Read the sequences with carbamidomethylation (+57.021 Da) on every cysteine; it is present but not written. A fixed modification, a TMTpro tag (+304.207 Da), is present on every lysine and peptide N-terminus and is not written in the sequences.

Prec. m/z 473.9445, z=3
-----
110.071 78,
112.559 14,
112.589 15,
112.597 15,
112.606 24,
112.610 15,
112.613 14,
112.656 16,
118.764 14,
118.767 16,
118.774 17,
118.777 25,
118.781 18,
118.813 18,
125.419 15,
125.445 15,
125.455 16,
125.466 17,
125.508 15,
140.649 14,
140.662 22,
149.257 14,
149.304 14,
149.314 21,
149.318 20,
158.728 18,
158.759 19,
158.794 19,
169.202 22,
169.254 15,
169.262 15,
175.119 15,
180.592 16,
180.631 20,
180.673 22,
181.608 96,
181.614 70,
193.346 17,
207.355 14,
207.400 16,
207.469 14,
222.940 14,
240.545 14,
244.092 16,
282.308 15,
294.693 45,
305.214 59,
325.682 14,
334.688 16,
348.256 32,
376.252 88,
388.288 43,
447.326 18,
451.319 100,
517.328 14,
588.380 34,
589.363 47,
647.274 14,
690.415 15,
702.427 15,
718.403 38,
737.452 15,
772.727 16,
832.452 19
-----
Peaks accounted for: 451.319 = y1 +K; 588.380 = y2 +H; 294.693 = y2^2+; 702.427 = y3 +N; 376.252 = b1 +A; 589.363 = b3 +VN; 718.403 = b4 +E; 832.452 = b5 +N; 348.256 = a1; 447.326 = a2; 690.415 = a4; 110.071 = Imm-H; 305.214 = cleaved tag
ID: AVNENHK
Estimated probability: 90%
Modified residues: only the fixed ones; Calculated monoisotopic mass: 1418.8127 Da; Bonds covered: 5 of 6; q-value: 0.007

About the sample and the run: Organism(s): Homo sapiens. Recorded for this sample: material: Merkel cell carcinoma cells. The sample was digested using trypsin. Run on Orbitrap Eclipse, fragmented with HCD.